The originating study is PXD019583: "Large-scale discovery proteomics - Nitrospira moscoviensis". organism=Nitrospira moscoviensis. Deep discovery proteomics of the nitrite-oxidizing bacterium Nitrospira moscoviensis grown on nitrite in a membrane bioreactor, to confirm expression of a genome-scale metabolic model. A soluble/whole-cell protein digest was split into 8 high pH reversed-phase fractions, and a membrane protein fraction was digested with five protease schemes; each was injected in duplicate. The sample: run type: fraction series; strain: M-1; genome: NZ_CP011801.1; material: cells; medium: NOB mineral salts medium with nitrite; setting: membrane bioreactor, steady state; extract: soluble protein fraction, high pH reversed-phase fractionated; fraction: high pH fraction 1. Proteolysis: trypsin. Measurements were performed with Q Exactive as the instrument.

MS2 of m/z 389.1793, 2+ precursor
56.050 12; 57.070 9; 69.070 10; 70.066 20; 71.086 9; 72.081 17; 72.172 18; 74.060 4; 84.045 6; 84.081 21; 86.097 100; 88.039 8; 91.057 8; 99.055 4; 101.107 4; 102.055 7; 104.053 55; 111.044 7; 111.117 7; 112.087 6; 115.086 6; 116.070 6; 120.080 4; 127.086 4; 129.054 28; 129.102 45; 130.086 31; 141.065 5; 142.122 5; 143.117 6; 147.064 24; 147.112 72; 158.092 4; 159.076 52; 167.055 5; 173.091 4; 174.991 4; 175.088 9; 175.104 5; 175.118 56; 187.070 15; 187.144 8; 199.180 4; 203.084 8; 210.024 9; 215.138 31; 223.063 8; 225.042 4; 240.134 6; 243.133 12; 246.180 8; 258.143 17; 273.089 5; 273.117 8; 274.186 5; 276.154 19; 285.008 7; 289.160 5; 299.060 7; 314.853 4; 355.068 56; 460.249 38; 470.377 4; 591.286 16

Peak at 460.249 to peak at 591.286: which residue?
The observed gap, 131.037, agrees with the residue mass of methionine (M), 131.040.

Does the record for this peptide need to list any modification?
No.

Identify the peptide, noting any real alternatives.
DAMAVDR
ID confidence: 85%
Alternatives: none close

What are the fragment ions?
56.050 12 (?); 57.070 9 (?); 69.070 10 (?); 70.066 20 (?); 71.086 9 (?); 72.081 17 (imm. V); 72.172 18 (?); 74.060 4 (?); 84.045 6 (?); 84.081 21 (?); 86.097 100 (?); 88.039 8 (a1); 91.057 8 (?); 99.055 4 (?); 101.107 4 (?); 102.055 7 (?); 104.053 55 (imm. M); 111.044 7 (?); 111.117 7 (?); 112.087 6 (imm. R-NH3); 115.086 6 (?); 116.070 6 (?); 120.080 4 (?); 127.086 4 (?); 129.054 28 (?); 129.102 45 (?); 130.086 31 (?); 141.065 5 (?); 142.122 5 (?); 143.117 6 (?); 147.064 24 (?); 147.112 72 (?); 158.092 4 (y1-NH3); 159.076 52 (a2); 167.055 5 (?); 173.091 4 (?); 174.991 4 (?); 175.088 9 (?); 175.104 5 (?); 175.118 56 (y1); 187.070 15 (b2); 187.144 8 (?); 199.180 4 (?); 203.084 8 (?); 210.024 9 (?); 215.138 31 (?); 223.063 8 (?); 225.042 4 (?); 240.134 6 (?); 243.133 12 (?); 246.180 8 (?); 258.143 17 (?); 273.089 5 (?); 273.117 8 (y2-NH3); 274.186 5 (?); 276.154 19 (?); 285.008 7 (?); 289.160 5 (?); 299.060 7 (?); 314.853 4 (?); 355.068 56 (?); 460.249 38 (y4); 470.377 4 (?); 591.286 16 (y5)

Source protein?
Exo-alpha-sialidase (NITMOv2_0447, A0A0K2G7E8), residues 344 to 350.

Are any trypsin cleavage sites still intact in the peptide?
No missed sites.

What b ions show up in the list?
b2.

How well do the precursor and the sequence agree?
The theoretical value, m/z 389.1816, yields a relative error of -6.0 ppm.